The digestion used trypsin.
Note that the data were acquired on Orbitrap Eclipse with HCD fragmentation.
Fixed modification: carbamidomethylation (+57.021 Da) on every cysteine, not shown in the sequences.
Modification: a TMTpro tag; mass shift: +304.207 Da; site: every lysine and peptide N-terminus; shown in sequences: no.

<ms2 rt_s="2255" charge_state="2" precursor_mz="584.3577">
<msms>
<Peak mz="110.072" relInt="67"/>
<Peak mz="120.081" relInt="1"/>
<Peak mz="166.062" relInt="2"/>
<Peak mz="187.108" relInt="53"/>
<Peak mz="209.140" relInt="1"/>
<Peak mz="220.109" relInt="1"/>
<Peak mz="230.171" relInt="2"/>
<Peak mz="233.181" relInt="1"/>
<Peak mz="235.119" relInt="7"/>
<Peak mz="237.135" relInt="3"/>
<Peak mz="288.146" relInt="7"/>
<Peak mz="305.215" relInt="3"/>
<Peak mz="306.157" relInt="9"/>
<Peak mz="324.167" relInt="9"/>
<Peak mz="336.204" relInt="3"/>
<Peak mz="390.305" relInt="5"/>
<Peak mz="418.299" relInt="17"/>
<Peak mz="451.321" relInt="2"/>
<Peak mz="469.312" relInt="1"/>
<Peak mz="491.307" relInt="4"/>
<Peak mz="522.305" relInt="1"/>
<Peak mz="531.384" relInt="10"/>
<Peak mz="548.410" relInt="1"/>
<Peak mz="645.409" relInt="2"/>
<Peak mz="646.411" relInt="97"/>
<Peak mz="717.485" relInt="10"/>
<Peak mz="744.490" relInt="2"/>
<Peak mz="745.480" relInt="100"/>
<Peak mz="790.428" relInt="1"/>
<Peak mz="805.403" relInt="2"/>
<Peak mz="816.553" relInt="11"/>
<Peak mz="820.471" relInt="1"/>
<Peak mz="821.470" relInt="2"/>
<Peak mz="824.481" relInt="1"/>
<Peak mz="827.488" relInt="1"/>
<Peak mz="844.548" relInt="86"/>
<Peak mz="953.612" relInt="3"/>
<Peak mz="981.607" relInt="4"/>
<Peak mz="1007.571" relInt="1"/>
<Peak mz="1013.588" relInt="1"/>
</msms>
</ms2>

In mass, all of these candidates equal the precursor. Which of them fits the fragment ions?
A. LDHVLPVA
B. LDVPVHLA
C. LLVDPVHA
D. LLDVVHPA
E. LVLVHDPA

D (LLDVVHPA). A count of matched b and y ions gives 1 for A, 1 for B, 3 for C, 10 for D and 4 for E.

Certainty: 99%
Matched peaks:
* 187.108 = y2
* 324.167 = y3
* 522.305 = y5
* 418.299 = b1
* 531.384 = b2
* 646.411 = b3
* 745.480 = b4
* 844.548 = b5
* 981.607 = b6
* 491.307 = b6 2+
* 306.157 = y3-H2O
* 390.305 = a1
* 717.485 = a4
* 816.553 = a5
* 953.612 = a6
* 209.140 = internal VH-CO
* 235.119 = internal HP
* 237.135 = internal VH
* 336.204 = internal VVH
* 110.072 = H immonium
* 305.215 = tag ion